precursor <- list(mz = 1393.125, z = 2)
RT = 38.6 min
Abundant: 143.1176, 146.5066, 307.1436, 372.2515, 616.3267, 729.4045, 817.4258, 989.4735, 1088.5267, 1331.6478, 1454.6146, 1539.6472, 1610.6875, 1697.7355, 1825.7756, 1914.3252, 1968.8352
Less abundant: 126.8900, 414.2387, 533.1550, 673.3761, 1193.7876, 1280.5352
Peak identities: {"307.14": "y2", "673.38": "y6", "817.43": "y8", "989.47": "y10", "1280.54": "y12", "1454.61": "y14", "1610.69": "y16", "1697.74": "y17", "1825.78": "y19", "414.24": "b3", "729.40": "b6", "1088.53": "b10", "1331.65": "b13", "1968.84": "b19", "143.12": "a1"}
Sequences that fit:
1. (cam)-IKDAMIC(cam)AGASGVSSC(cam)MGDSGGPLVC(cam)K (very low, 25%)
2. IK(cam)DAMIC(cam)AGASGVSSC(cam)MGDSGGPLVC(cam)K (very low, 5%)
Observed mass: 2784.235 Da

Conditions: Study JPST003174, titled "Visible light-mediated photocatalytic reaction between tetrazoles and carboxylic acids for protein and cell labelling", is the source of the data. Protein digestion was performed with trypsin. MS2 fragmentation method: HCD.